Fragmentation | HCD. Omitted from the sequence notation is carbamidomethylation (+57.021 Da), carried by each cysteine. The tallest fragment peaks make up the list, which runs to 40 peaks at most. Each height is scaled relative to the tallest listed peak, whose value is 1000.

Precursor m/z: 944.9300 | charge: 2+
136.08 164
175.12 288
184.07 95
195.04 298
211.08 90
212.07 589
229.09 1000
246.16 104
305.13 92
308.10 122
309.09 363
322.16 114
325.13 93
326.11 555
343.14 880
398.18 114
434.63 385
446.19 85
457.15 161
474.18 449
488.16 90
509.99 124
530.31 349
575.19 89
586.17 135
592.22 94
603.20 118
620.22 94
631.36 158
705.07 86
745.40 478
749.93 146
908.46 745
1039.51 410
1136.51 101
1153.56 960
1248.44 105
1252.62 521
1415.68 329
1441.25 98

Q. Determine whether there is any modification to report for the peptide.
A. No, none to report.

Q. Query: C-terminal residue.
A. It is arginine (R).

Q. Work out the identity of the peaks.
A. y1 at 175.12, y2 at 246.16, y5 at 530.31, y6 at 631.36, y7 at 745.40, y8 at 908.46, y9 at 1039.51, y10 at 1153.56, y11 at 1252.62, y12 at 1415.68, b2 at 229.09, b3 at 343.14, b4 at 474.18, y10-NH3 at 1136.51, b2-H2O at 211.08, b2-NH3 at 212.07, b3-H2O at 325.13, b3-NH3 at 326.11, b4-NH3 at 457.15, b5-NH3 at 620.22, Y immonium at 136.08

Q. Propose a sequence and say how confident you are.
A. NNNMYVNMYNTGNIAR (prob. 99%)

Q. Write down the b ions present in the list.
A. b2, b3 and b4.